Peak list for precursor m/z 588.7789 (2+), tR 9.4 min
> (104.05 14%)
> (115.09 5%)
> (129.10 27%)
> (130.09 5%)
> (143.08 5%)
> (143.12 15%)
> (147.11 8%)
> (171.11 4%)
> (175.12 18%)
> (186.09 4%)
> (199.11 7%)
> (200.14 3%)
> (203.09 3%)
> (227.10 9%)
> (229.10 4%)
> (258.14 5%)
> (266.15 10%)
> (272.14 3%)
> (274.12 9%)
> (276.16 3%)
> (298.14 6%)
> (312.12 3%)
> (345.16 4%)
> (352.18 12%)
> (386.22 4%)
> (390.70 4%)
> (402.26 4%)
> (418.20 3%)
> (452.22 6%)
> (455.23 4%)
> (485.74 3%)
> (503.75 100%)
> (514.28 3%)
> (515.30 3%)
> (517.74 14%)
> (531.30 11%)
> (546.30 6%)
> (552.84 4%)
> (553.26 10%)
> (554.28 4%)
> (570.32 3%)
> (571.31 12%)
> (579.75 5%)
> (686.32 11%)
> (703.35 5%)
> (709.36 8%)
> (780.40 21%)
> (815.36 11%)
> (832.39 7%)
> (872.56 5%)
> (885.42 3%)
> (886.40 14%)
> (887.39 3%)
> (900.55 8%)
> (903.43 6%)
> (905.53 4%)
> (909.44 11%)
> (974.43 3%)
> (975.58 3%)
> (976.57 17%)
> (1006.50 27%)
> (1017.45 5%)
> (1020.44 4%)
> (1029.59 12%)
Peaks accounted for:
m/z 104.05: immonium M
m/z 115.09: a(2)
m/z 143.08: b(2)
m/z 175.12: y(1)
m/z 274.12: b(3)
m/z 345.16: b(4)
m/z 352.18: y(6)^2
m/z 402.26: y(3)
m/z 452.22: y(8)^2
m/z 514.28: y(4)-NH3
m/z 517.74: y(9)^2
m/z 531.30: y(4)
m/z 553.26: y(10)^2
m/z 686.32: y(6)-NH3
m/z 703.35: y(6)
m/z 815.36: y(7)-NH3
m/z 832.39: y(7)
m/z 885.42: y(8)-H2O
m/z 886.40: y(8)-NH3
m/z 903.43: y(8)
m/z 1017.45: y(9)-NH3
Proposed peptides: {"AAMAEGDERAR": "99%"}
Modified residues: none | Theoretical neutral mass: 1175.5353 Da | Error: +6.7 ppm | Bond coverage: 8 of 10 | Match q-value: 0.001 | Taxon: Akkermansia muciniphila | Observed mass: 1175.543 Da

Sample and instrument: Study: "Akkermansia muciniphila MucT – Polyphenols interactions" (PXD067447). Organism(s): Akkermansia muciniphila ATCC BAA-835. Sample details: strain: MucT (ATCC BAA-835); material: cells; medium: basal medium; treatment: vehicle control; time: 21 h. Proteins were subjected to digestion with trypsin. MS2 spectra: HCD, acquired on Orbitrap Exploris 480.